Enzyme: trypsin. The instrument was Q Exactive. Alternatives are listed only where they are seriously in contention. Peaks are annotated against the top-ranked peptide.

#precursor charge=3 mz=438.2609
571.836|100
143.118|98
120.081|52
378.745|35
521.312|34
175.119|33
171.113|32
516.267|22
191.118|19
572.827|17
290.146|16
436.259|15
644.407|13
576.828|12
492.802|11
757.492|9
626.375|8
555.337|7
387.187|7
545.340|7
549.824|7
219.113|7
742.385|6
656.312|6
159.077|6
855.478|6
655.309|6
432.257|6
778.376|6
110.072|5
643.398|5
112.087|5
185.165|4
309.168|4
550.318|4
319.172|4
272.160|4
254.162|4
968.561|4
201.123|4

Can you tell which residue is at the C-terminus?
Arginine [R].

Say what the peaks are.
175.119,y1+
643.398,y6+
378.745,y7++
436.259,y8++
492.802,y9++
521.312,y10++
571.836,y11++
171.113,b2+
272.160,b3+
555.337,y5-NH3+
626.375,y6-NH3+
143.118,a2+
432.257,precursor-H2O+++
159.077,internal-TG
201.123,internal-VT
387.187,internal-TGLD
112.087,imm. R-NH3

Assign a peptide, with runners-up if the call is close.
#1 AVTGLDLAAAVRR: very strong, 99%
Probably co-isolated: FAAAGHLVLIGSR (3+), giving b2+ 219.113, y3+ 319.172, y5+ 545.340, y6+ 644.407, y7+ 757.492